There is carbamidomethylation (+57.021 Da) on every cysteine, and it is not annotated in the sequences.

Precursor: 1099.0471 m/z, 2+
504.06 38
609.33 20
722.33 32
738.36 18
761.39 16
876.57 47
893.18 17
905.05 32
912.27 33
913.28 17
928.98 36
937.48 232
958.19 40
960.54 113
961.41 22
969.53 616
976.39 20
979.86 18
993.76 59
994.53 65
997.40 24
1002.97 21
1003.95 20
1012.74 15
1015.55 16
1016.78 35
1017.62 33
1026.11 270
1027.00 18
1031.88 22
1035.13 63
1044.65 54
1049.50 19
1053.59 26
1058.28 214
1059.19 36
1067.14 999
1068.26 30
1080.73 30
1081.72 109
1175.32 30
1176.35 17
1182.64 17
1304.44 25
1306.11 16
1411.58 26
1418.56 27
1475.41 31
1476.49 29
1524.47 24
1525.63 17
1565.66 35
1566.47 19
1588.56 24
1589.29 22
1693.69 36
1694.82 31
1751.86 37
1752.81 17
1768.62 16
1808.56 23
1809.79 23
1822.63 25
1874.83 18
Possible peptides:
1. M(+15.99)LKDKFNECGHVLYADIK [0.99]
Mods: oxidation on M1
Chemical formula: C97H153N25O29S2
Matched intensity: 14%
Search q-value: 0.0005
Protein match: Heterogeneous nuclear ribonucleoprotein M (HNRNPM, P52272)
Neutral mass: 2196.080 Da
Labelled peaks: {"y5": 609.33, "y6": 722.33, "y10": 1175.32, "y11": 1304.44, "y12": 1418.56, "y13": 1565.66, "y14": 1693.69, "y15++": 905.05, "b4": 504.06, "b12": 1475.41, "b13": 1588.56, "b14": 1751.86, "b15": 1822.63, "y9-H2O": 997.40, "a8": 994.53, "y10 M+1": 1176.35, "b12 M+1": 1476.49, "y13 M+1": 1566.47, "y14 M+1": 1694.82, "b14 M+1": 1752.81}

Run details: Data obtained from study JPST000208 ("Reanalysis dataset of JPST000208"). Derived from Homo sapiens. Conditions of this sample: material: cultured cells; health: colorectal cancer; mixed cell lines: SW480 (non-metastatic) and SW620 (metastatic). Digestion enzyme: trypsin. The mass spectrometer was LTQ Orbitrap Velos. Expect fragment mass errors of up to 0.5 m/z.